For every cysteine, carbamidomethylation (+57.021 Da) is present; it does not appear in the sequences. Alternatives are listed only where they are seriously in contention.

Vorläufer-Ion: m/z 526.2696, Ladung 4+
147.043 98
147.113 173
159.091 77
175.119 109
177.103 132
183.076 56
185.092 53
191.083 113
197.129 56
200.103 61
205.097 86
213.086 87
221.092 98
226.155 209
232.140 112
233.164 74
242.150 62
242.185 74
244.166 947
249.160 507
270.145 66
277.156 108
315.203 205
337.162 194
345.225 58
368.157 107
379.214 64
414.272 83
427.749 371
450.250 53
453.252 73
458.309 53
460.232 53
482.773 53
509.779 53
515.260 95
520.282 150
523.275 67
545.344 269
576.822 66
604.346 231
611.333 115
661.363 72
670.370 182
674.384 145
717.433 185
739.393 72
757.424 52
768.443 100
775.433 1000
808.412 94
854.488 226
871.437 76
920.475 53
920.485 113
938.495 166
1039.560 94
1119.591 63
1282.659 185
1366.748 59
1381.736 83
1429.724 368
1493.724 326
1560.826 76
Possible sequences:
1. YGFIKPPQHVDVCM[Oxidation]VAPK (99%)
Elemental formula: C96H148N24O25S2 | Calculated monoisotopic mass: 2101.0489 Da | Precursor mass error: +0.2 ppm | From protein: Ketol-acid reductoisomerase (NADP(+)) (ilvC, A0ABY3YYL1) | Location: 114-131 | Order taken from the database: Y1-G2, I4-K5, P6-D11, C13-M14
Assigned peaks: 147.11 [y1] | 221.09 [b2] | 226.16 [y2-H2O] | 244.17 [y2] | 315.20 [y3] | 368.16 [b3] | 414.27 [y4] | 460.23 [internal-PPQH] | 871.44 [y8-CH4SO] | 1282.66 [b11] | 1381.74 [b12] | 1429.72 [y13-CH4SO] | 1493.72 [y13]

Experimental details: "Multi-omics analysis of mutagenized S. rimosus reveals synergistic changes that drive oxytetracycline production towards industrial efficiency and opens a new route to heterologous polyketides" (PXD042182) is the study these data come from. Sample source (organism): Streptomyces rimosus subsp. rimosus. The sample: material: cells. Enzyme used for proteolysis: trypsin. What were the spectra measured on? Q Exactive HF. Charge deconvolution was applied to those fragments whose charge was readable.